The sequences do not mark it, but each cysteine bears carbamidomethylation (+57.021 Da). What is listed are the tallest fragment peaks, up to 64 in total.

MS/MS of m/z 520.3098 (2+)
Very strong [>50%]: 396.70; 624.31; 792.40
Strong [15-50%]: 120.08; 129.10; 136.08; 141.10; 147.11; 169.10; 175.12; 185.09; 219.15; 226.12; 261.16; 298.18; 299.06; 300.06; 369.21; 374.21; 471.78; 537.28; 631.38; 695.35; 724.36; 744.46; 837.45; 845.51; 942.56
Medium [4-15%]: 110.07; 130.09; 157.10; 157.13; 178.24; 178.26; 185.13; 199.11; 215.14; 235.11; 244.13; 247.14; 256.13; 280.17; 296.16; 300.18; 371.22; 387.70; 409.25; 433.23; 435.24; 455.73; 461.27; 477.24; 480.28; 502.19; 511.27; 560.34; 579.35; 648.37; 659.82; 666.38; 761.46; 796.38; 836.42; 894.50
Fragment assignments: y1+ +K = 147.11, y2+ +N = 261.16, y4+ +SI = 461.27, y5+ +V = 560.34, y6+ +A = 631.38, y7+ +I = 744.46, y8+ +T = 845.51, y9+ +P = 942.56, y9++ = 471.78, b3+ +PPT = 296.16, b4+ +I = 409.25, b5+ +A = 480.28, b6+ +V = 579.35, b7+ +S = 666.38, y1-H2O+ = 129.10, y1-NH3+ = 130.09, y2-NH3+ = 244.13, b7-H2O+ = 648.37, b8-H2O+ = 761.46
Peptide: PPTIAVSINK
Posterior probability: 99%
Could also be: none close
PTMs: none
Calculated monoisotopic mass: 1038.6073 Da
Intensity explained: 25%
Cleavages seen: 9 of 9
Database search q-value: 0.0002
From protein: High molecular weight rubredoxin (hrb, Q9FDN6)
Position in protein: 39-48
Taxon: Moorella thermoacetica
Termini: one end was not made by the enzyme

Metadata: Sample: Moorella thermoacetica ATCC 39073. Sample conditions: strain: ATCC 39073. Proteolytic enzyme: trypsin. Run on Orbitrap Fusion Lumos, fragmented with HCD.